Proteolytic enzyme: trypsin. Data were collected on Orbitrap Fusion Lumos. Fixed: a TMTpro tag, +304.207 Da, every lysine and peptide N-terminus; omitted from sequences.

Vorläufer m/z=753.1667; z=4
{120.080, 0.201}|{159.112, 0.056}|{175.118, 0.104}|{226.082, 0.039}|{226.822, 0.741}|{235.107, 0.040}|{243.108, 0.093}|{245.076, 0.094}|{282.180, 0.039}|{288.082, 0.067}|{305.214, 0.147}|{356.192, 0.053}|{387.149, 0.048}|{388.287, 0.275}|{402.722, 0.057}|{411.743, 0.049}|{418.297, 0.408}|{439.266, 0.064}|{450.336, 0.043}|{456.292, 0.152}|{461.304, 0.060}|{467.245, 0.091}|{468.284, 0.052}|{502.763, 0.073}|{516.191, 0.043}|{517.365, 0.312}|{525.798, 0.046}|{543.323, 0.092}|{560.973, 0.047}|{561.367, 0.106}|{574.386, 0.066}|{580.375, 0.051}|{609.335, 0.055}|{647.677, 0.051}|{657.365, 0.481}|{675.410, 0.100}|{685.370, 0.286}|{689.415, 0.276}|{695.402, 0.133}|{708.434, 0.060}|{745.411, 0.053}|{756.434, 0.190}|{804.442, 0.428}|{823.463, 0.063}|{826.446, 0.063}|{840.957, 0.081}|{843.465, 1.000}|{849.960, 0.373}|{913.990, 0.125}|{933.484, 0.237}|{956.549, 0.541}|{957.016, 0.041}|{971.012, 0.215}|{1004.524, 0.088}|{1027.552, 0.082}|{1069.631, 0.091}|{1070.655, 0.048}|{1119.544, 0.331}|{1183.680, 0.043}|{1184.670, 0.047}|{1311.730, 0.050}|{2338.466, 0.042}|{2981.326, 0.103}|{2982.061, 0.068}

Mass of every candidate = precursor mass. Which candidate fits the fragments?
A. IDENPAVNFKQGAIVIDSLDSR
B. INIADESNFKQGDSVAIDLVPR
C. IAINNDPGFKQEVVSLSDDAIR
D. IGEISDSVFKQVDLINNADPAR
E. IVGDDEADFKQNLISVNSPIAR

IVGDDEADFKQNLISVNSPIAR, listed as E.

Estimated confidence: 0.99
Interpreted peaks: 175.118 [y1], 456.292 [y4], 543.323 [y5], 657.365 [y6], 756.434 [y7], 843.465 [y8], 956.549 [y9], 1069.631 [y10], 1183.680 [y11], 1311.730 [y12], 418.297 [b1], 517.365 [b2], 574.386 [b3], 689.415 [b4], 804.442 [b5], 933.484 [b6], 1004.524 [b7], 1119.544 [b8], 849.960 [b10^2], 913.990 [b11^2], 971.012 [b12^2], 1027.552 [b13^2], 439.266 [y4-17], 826.446 [y8-17], 840.957 [b10-18^2], 243.108 [internal-QN], 245.076 [internal-DE], 282.180 [internal-PIA], 288.082 [internal-GDD], 356.192 [internal-QNL], 387.149 [internal-VGDD], 561.367 [internal-KQ], 580.375 [internal-FK], 675.410 [internal-KQN], 695.402 [internal-DFK], 708.434 [internal-FKQ], 823.463 [internal-DFKQ], 120.080 [F immonium], 305.214 [tag ion]